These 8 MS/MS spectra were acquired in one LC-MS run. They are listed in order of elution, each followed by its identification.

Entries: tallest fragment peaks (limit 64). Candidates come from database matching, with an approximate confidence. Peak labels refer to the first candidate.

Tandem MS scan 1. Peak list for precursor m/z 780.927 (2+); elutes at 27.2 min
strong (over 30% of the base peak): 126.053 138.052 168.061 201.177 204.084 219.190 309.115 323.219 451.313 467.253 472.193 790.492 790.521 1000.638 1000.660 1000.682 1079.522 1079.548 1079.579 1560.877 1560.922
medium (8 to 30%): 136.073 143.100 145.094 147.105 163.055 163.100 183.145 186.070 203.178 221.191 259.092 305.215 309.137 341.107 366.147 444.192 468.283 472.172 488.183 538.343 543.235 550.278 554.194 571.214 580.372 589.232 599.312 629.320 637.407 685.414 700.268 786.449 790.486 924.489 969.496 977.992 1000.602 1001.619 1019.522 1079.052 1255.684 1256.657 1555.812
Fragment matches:
cleaved tag	305.215
y1	451.313
b1	468.283
y2	637.407
b5	924.489
Peptide: [iTRAQ8plex]-YIVEDWK[iTRAQ8plex]
Confidence: 85%
Also possible: other, probability 15%
Cleavages seen: 3 of 6; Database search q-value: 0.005

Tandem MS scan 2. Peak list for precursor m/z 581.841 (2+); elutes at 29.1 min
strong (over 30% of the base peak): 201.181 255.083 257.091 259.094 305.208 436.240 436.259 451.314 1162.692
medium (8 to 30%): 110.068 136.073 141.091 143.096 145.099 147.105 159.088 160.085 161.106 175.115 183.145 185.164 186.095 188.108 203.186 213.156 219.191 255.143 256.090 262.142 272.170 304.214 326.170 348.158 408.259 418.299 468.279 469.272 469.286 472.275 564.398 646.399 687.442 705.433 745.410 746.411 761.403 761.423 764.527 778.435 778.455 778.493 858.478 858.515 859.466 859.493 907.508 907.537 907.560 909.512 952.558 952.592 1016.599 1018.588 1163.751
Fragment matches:
y2-NH3	255.143
y2	272.170
b1	418.299
b4-H2O	687.442
b4	705.433
y6	745.410
p	1162.692
Peptide: [iTRAQ8plex]-LSISWPR
Confidence: 90%
Cleavages seen: 3 of 6; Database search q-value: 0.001

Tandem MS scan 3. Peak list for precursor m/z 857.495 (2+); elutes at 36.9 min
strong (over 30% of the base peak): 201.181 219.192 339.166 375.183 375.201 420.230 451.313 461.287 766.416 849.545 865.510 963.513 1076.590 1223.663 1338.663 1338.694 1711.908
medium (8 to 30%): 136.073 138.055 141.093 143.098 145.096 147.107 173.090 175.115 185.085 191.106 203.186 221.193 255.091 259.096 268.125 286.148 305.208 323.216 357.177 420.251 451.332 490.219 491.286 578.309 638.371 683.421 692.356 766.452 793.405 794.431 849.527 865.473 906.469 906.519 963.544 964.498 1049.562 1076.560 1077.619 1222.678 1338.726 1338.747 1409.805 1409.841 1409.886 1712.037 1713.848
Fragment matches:
cleaved tag	305.208
y1	451.313
b1	491.286
b3	766.416
y5	849.527
b4	865.473
b6	1049.562
Peptide: [iTRAQ8plex]-WFQVPSTIK[iTRAQ8plex]
Confidence: 90%
Cleavages seen: 5 of 8; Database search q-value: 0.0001

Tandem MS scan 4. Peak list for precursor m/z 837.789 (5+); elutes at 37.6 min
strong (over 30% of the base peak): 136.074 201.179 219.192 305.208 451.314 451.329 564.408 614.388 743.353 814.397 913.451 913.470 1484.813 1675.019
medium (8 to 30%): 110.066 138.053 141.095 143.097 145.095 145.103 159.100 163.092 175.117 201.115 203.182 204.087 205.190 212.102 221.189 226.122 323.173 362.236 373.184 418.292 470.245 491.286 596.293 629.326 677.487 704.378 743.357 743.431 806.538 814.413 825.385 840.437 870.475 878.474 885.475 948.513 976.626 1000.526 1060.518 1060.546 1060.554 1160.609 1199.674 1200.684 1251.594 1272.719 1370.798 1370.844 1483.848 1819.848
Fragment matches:
immonium Y	136.074
int PPQ	323.173
b1	362.236
y1	451.314
b2	491.286
b8++	596.293
y2	614.388
b4	743.357
y3	743.431
b5	814.397
b14-H2O++	825.385
y4-H2O	840.437
a6	885.475
b6	913.470
b7	1060.546
y12	1819.848
Peptide: [iTRAQ8plex]-GEHDAVFMSGSGSTIVGVGSADPPQFVYDDDEYK[iTRAQ8plex]
Confidence: 90%
Cleavages seen: 11 of 33; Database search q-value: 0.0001

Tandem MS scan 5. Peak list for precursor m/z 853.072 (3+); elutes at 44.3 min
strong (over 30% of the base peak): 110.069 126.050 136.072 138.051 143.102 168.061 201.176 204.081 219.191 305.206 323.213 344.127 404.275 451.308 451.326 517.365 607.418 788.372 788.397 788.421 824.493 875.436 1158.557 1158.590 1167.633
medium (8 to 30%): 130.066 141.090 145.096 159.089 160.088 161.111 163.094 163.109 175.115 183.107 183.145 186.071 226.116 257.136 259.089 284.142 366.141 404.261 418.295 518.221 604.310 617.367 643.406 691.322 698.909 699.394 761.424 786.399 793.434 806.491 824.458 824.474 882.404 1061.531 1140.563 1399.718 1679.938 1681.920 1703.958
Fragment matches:
immonium W	159.089
b1	404.275
b2	517.365
y6	604.310
b4-H2O	643.406
y8	788.397
b5-H2O	806.491
b5	824.474
y9	875.436
y11-H2O	1140.563
y11	1158.557
b10	1399.718
Peptide: [iTRAQ8plex]-VLGSYPMDMTPWSPSASPSSR
Confidence: 90%
Cleavages seen: 7 of 20; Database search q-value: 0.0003

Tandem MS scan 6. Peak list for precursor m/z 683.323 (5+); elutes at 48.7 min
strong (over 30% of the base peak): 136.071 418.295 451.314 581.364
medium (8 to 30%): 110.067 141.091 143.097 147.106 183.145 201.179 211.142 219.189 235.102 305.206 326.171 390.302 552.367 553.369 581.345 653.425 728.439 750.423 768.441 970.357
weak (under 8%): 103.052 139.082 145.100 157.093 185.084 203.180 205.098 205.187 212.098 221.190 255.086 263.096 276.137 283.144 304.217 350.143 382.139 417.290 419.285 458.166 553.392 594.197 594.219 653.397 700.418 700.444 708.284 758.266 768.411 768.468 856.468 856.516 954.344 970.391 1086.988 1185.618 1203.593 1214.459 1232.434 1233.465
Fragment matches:
int FQ	276.137
int DPL	326.171
int DHE	382.139
a1	390.302
b1	418.295
y1	451.314
y2	552.367
a2	553.369
b2	581.364
int PDHED	594.219
y3	653.425
a3	700.444
b3	728.439
y4-H2O	750.423
y4	768.441
b15++	1086.988
b7	1203.593
Peptide: [iTRAQ8plex]-LYFQTMDPDHEDNFDFDPLDTTK[iTRAQ8plex]
Confidence: 90%
Cleavages seen: 9 of 22; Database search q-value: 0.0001

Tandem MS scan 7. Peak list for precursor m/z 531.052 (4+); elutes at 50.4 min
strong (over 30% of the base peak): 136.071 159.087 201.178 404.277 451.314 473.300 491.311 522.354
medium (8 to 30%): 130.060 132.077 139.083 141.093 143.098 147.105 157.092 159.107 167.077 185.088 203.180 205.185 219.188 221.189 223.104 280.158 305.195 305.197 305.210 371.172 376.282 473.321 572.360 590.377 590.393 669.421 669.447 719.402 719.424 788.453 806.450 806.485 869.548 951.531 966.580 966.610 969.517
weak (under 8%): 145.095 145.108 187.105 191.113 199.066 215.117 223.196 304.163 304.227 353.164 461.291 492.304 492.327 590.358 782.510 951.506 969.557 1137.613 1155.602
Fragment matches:
cleaved tag	305.210
int WPS	371.172
a1	376.282
b1	404.277
y1	451.314
b2-H2O	473.300
b2	491.311
y2	522.354
b3-H2O	572.360
b3	590.377
y3	669.421
b4	719.424
y4	782.510
b5-H2O	788.453
b5	806.450
y5	869.548
b6-H2O	951.506
y6	966.580
b6	969.517
b7	1155.602
Peptide: [iTRAQ8plex]-VSVESYWPSLFAK[iTRAQ8plex]
Confidence: 99%
Cleavages seen: 12 of 12; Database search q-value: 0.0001

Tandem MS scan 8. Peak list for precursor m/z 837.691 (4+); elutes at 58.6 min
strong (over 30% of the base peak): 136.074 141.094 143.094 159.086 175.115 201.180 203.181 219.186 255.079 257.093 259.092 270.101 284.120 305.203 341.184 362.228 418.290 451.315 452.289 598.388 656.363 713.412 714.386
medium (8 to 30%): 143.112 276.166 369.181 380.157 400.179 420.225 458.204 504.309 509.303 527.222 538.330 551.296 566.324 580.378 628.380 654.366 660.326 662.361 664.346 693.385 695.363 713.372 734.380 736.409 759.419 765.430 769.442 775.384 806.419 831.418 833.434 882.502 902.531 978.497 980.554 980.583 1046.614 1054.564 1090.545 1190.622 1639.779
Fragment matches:
immonium Y	136.074
y1	451.315
b1	452.289
a2	538.330
b2	566.324
y2-H2O	580.378
y2	598.388
y4	769.442
y12++	831.418
b6	980.554
y7	1054.564
Peptide: [iTRAQ8plex]-FNFPIGLLPNGVLSYELDPSTGNFK[iTRAQ8plex]
Confidence: 90%
Cleavages seen: 8 of 24; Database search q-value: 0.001

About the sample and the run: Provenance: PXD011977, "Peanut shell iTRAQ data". The biological source of the sample is Arachis hypogaea. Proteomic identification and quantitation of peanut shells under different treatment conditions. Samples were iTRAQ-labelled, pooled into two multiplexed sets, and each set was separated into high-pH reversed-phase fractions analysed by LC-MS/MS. Sample details: run type: fraction series; material: shell; extract: high-pH reversed-phase peptide fraction; itraq channels: mixed treatment conditions. The proteins had been digested by trypsin. Data acquired on TripleTOF 5600.